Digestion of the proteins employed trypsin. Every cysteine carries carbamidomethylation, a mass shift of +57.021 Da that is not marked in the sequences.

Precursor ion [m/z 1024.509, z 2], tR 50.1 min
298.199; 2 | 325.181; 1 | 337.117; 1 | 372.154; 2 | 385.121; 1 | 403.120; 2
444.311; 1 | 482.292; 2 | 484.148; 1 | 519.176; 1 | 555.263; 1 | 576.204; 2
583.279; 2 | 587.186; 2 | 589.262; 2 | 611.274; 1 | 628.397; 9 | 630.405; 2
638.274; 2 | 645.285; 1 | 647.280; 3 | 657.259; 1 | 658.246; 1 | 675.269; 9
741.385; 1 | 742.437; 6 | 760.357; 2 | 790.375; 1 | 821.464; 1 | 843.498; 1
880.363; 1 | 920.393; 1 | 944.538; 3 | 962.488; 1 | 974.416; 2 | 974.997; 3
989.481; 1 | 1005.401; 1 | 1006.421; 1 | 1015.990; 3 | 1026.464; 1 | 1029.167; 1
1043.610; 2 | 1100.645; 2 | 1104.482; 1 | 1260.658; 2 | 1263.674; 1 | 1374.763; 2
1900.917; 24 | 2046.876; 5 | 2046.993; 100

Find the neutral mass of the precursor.
2047.003 Da, obtained as 2 × (m/z − 1.00728).

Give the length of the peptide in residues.
20 residues in total.

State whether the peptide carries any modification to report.
Yes, list oxidation on M5.

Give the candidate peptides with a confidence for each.
AANDM[+15.9949]GVICGVTTNPSLIAK, almost certain, 99%

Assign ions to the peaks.
444.311: y4+ | 628.397: y6+ | 742.437: y7+ | 843.498: y8+ | 944.538: y9+ | 1043.610: y10+ | 1100.645: y11+ | 1260.658: y12+ | 372.154: b4+ | 576.204: b6+ | 675.269: b7+ | 1005.401: b10+ | 1104.482: b11+ | 611.274: b7-CH4SO+ | 657.259: b7-H2O+ | 658.246: b7-NH3+ | 647.280: a7+ | 1015.990: parent-NH3++

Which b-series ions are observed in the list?
b4, b6, b7, b10 and b11.

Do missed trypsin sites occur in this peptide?
Zero.